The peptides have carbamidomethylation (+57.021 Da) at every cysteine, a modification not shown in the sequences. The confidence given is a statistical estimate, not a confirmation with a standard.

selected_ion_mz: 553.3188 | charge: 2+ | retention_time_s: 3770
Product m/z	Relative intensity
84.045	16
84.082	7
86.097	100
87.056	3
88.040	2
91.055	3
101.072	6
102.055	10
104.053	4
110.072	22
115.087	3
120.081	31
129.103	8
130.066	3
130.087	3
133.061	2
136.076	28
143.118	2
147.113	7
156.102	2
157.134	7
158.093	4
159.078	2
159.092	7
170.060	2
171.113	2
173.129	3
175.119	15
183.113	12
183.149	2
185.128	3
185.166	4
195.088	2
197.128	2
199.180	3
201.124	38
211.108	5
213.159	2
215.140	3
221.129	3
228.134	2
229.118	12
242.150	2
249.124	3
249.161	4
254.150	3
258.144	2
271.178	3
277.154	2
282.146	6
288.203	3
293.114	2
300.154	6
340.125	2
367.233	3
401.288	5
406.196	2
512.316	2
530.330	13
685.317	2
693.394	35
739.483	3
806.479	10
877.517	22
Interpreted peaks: 175.119 -> y1 | 288.203 -> y2 | 401.288 -> y3 | 530.330 -> y4 | 693.394 -> y5 | 806.479 -> y6 | 877.517 -> y7 | 229.118 -> b2 | 300.154 -> b3 | 158.093 -> y1-NH3 | 271.178 -> y2-NH3 | 512.316 -> y4-H2O | 211.108 -> b2-H2O | 282.146 -> b3-H2O | 201.124 -> a2 | 157.134 -> int(AL-CO) | 185.128 -> int(AL) | 249.161 -> int(LY-CO) | 277.154 -> int(LY) | 293.114 -> int(YE) | 406.196 -> int(LYE) | 84.045 -> imm(E-H2O) | 86.097 -> imm(L/I) | 102.055 -> imm(E) | 136.076 -> imm(Y)
Putative peptide: VEALYELLR
Confidence in the match: more likely than not
Competing matches: EVALYELLR (less likely)
Different peptides fit this precursor.
Observed mass: 1104.623 Da

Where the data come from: The proteins underwent trypsin digestion. The fragmentation method was HCD.